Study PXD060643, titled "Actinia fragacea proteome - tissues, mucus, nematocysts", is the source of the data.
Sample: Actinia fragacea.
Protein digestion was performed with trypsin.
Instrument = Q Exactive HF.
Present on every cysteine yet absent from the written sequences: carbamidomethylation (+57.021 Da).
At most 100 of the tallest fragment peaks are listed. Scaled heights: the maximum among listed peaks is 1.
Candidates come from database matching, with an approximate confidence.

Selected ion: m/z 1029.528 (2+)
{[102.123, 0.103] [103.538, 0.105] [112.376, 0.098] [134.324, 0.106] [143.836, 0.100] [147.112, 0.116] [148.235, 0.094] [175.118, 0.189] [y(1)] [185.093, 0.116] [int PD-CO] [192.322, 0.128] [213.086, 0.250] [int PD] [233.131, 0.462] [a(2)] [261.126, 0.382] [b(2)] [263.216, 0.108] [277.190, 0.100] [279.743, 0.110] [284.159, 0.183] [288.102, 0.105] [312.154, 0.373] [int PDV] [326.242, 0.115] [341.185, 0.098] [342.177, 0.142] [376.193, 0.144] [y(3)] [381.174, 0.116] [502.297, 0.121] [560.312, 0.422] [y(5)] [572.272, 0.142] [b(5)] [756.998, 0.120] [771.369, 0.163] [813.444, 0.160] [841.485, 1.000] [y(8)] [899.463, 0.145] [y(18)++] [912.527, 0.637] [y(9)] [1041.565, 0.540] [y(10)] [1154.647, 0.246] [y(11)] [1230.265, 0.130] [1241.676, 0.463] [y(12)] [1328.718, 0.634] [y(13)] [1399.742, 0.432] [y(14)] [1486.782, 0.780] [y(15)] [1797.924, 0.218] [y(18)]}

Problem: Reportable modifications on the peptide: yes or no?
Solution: Yes, the peptide has oxidation on M1.

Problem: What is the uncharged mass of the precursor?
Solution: With 1.00728 as the proton mass, (m/z − 1.00728) × 2 = 2057.041 Da.

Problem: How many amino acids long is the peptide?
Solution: 20 residues in total.

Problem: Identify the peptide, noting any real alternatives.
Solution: M[Oxidation]LPDVSASSLEAPAIAINSR, 99%